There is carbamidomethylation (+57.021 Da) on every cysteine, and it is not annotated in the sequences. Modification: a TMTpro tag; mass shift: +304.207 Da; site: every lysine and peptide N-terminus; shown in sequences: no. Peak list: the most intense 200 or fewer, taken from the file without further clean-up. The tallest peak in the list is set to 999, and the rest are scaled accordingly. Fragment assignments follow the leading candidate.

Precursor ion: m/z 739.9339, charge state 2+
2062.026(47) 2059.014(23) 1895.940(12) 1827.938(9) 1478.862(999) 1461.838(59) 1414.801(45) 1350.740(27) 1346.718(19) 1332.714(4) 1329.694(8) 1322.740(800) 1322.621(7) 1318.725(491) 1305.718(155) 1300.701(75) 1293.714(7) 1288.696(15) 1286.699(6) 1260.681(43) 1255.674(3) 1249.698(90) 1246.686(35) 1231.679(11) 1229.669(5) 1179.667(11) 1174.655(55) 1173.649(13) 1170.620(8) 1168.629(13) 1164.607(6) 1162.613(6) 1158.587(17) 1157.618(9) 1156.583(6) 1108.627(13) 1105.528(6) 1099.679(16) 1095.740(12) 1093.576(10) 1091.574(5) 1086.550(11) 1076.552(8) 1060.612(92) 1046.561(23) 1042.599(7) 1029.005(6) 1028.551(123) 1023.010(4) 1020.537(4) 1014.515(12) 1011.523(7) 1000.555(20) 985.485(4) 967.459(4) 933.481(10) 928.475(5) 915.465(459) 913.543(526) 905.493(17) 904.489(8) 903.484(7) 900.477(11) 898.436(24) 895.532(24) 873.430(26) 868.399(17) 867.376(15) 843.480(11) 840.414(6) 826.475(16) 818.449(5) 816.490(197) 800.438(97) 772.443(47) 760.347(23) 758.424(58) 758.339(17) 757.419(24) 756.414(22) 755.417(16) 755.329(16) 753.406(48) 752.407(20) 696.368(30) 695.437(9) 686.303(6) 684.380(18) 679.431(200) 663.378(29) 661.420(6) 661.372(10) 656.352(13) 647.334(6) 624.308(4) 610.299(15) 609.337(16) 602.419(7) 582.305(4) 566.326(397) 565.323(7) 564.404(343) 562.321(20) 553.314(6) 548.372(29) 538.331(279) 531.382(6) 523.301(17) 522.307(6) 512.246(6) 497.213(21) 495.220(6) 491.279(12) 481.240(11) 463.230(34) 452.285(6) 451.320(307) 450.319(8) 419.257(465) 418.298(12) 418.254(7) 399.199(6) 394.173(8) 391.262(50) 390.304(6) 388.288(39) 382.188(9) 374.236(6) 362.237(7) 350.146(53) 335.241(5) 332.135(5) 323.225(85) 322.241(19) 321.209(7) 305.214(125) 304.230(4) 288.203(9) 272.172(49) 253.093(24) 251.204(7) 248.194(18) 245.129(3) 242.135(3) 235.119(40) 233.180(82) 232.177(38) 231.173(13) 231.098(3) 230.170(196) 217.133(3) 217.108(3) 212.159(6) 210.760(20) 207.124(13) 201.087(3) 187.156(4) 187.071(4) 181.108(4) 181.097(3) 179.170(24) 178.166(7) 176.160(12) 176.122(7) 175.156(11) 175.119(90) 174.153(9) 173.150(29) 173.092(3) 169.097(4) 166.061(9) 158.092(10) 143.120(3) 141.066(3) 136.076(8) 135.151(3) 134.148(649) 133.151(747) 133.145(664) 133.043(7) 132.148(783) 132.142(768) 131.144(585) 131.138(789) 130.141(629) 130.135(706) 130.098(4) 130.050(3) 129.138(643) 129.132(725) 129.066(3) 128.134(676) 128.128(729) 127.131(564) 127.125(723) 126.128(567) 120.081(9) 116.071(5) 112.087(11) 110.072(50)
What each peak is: 451.320 -> y1, 564.404 -> y2, 679.431 -> y3, 816.490 -> y4, 913.543 -> y5, 1060.612 -> y6, 419.257 -> b1, 566.326 -> b2, 663.378 -> b3, 800.438 -> b4, 915.465 -> b5, 1028.551 -> b6, 661.420 -> y3-18, 895.532 -> y5-18, 1042.599 -> y6-18, 898.436 -> b5-17, 1011.523 -> b6-17, 391.262 -> a1, 538.331 -> a2, 772.443 -> a4, 1000.555 -> a6, 1478.862 -> p, 207.124 -> internal PH-28, 217.133 -> internal FP-28, 235.119 -> internal PH, 245.129 -> internal FP, 253.093 -> internal HD, 350.146 -> internal PHD, 382.188 -> internal FPH, 463.230 -> internal PHDI, 497.213 -> internal FPHD, 110.072 -> H immonium, 120.081 -> F immonium, 305.214 -> cleaved tag, 126.128 -> reporter ion, 127.125 -> reporter ion, 127.131 -> reporter ion, 128.128 -> reporter ion, 128.134 -> reporter ion, 129.132 -> reporter ion, 129.138 -> reporter ion, 130.135 -> reporter ion, 130.141 -> reporter ion, 131.138 -> reporter ion, 131.144 -> reporter ion, 132.142 -> reporter ion, 132.148 -> reporter ion, 133.145 -> reporter ion, 133.151 -> reporter ion, 134.148 -> reporter ion, 135.151 -> reporter ion
Peptide: NFPHDIK
Chance of being right: 99%
Lower-ranked matches: none found
Calculated mass: 1477.8538 Da
Error: -0.4 ppm
Matched intensity: 80%
Cleavages seen: 6 of 6
Protein: Synembryn (RIC8A, A0A9F5MRS4)
Position in protein: 155-161
Organism: Python bivittatus
Measured neutral mass: 1477.853 Da

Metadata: The sample is from Python bivittatus. The sample: material: heart ventricle tissue; mixed: pooled feeding timepoints (TMT multiplex). The protease used was trypsin. Data acquired on Q Exactive HF-X. Multiply charged fragments may be listed at their singly charged m/z, since the data were charge-deconvoluted.